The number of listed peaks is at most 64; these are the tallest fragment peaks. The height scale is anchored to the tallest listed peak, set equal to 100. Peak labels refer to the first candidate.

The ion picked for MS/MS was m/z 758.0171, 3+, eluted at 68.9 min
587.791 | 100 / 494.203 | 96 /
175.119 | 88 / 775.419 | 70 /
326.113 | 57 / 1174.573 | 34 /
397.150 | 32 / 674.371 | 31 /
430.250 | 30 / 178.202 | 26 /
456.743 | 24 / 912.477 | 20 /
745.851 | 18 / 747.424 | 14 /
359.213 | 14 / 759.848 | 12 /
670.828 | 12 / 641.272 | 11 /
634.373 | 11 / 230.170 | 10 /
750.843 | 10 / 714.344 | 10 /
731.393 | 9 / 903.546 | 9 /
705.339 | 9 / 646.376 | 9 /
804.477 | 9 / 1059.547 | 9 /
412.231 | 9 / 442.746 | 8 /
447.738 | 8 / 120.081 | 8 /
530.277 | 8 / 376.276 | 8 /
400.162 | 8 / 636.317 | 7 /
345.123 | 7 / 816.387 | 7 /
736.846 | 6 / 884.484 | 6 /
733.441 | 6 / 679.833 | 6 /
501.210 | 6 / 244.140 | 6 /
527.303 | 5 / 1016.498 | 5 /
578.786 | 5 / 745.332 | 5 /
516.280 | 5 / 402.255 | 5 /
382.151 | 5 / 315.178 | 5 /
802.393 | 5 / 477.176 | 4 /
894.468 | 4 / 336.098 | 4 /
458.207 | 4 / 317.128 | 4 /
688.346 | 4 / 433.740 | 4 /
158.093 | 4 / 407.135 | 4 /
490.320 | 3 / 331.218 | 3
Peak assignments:
  175.119 y1 +R
  326.113 y2 +C[Trioxidation]
  397.150 y3 +A
  494.203 y4 +P
  641.272 y5 +F
  501.210 y8²⁺ +SC[Carbamidomethyl]L
  359.213 b1 +[TMT6plex]-E
  430.250 b2 +A
  527.303 b3 +P
  674.371 b4 +F
  775.419 b5 +T
  912.477 b6 +H
  456.743 b6²⁺
  1059.547 b7 +F
  530.277 b7²⁺
  1174.573 b8 +D
  587.791 b8²⁺
  636.317 b9²⁺ +P
  679.833 b10²⁺ +S
  759.848 b11²⁺ +C[Carbamidomethyl]
  816.387 b12²⁺ +L
  158.093 y1-NH3
  477.176 y4-NH3
  894.468 b6-H2O
  447.738 b6-H2O²⁺
  578.786 b8-H2O²⁺
  670.828 b10-H2O²⁺
  750.843 b11-H2O²⁺
  331.218 a1
  402.255 a2
  646.376 a4
  747.424 a5
  884.484 a6
  345.123 int(PSC[Carbamidomethyl])
  400.162 int(HFD)
  458.207 int(PSC[Carbamidomethyl]L)
  745.332 int(PFTHFD)
  120.081 immonium F
  230.170 tag ion
ID: [TMT6plex]-EAPFTHFDPSC[Carbamidomethyl]LFPAC[Trioxidation]R (90%)
Elemental formula: C98[13C]4H147N24[15N]O30S2
Precursor mass error: +0.1 ppm
Intensity explained: 81%
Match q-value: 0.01
Neutral mass: 2271.029 Da
Residues the ladder does not order: none

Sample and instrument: Material from Mus musculus was analysed. Sample conditions: run type: fraction series; material: liver; genotype: Hlcs floxed; time: 24 h fasted; tmt mix: eGFP-injected control and iCre-injected Hlcs liver knockout; fraction: 5. Protein cleavage by trypsin. Instrument: Orbitrap Fusion Lumos, HCD.